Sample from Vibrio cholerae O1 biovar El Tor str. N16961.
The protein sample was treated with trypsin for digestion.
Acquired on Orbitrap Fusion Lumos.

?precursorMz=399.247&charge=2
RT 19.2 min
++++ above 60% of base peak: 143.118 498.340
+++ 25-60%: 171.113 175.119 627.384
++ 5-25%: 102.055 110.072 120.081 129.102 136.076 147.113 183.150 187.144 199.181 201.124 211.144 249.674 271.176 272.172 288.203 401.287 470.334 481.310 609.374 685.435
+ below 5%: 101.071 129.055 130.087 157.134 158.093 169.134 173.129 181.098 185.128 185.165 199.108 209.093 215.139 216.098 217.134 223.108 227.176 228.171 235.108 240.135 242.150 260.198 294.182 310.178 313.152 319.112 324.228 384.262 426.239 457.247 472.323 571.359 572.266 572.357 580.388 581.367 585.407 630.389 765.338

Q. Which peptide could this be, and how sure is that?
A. {"GLEPLLR": 0.85, "GLEPLIR": 0.15}

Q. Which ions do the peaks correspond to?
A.
y4: 498.34
a2: 143.12
y1: 175.12
y5: 627.38
b2: 171.11
int(LL-CO): 199.18
y2: 288.20
y3: 401.29
imm(E): 102.06
y4²⁺: 249.67
y5-H2O: 609.37
int(PL): 211.14
int(PL-CO): 183.15
y4-NH3: 481.31
y2-NH3: 271.18
int(PLL): 324.23
y1-NH3: 158.09
int(LL): 227.18
y3-NH3: 384.26

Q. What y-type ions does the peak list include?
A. y1, y2, y3, y4 and y5.

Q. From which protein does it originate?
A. YicC family protein (VC_0209, Q9KVD7), residues 44 to 50.

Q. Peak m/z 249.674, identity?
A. The peak at m/z 249.674 is the ion y4²⁺, which here means the last 4 residues (PLLR), charge 2+.